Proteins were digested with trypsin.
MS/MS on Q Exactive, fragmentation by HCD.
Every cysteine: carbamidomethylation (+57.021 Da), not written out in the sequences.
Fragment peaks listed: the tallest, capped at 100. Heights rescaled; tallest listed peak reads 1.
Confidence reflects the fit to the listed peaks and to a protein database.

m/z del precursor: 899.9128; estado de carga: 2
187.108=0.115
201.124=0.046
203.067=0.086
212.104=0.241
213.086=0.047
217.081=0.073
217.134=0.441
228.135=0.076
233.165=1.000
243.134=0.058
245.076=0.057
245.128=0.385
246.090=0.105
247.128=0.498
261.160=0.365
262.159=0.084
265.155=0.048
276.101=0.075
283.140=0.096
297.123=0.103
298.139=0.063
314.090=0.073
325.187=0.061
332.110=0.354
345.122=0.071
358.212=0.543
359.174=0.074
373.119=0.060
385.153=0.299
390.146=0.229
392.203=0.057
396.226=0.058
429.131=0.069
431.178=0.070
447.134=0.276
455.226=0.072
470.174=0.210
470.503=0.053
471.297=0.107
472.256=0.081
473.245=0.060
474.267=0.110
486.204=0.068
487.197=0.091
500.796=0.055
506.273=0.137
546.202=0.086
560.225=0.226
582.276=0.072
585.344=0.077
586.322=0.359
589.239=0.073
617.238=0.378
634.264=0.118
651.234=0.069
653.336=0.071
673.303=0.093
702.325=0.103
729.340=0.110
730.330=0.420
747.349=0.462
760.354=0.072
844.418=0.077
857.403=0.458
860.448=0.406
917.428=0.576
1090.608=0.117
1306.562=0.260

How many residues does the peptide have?
16 amino acid residues.

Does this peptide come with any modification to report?
No, nothing to report.

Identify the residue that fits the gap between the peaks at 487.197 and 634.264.
Taking the difference yields 147.067, in agreement with phenylalanine (F), residue mass 147.068.

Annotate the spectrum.
m/z 247.128: y2
m/z 276.101: b3
m/z 390.146: b4
m/z 487.197: b5
m/z 634.264: b6
m/z 747.349: b7
m/z 1306.562: b12
m/z 373.119: b4-NH3
m/z 470.174: b5-NH3
m/z 617.238: b6-NH3
m/z 729.340: b7-H2O
m/z 730.330: b7-NH3
m/z 332.110: internal DSE
m/z 358.212: internal PFL
m/z 359.174: internal NPF
m/z 431.178: internal SEDV
m/z 447.134: internal DSED
m/z 471.297: internal PFLL
m/z 472.256: internal NPFL
m/z 586.322: internal PFLLD

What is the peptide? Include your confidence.
#1 SGMNPFLLDSEDVFID, 99%

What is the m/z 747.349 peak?
That's b7 at m/z 747.349, in other words the first 7 residues (SGMNPFL), charge 1+.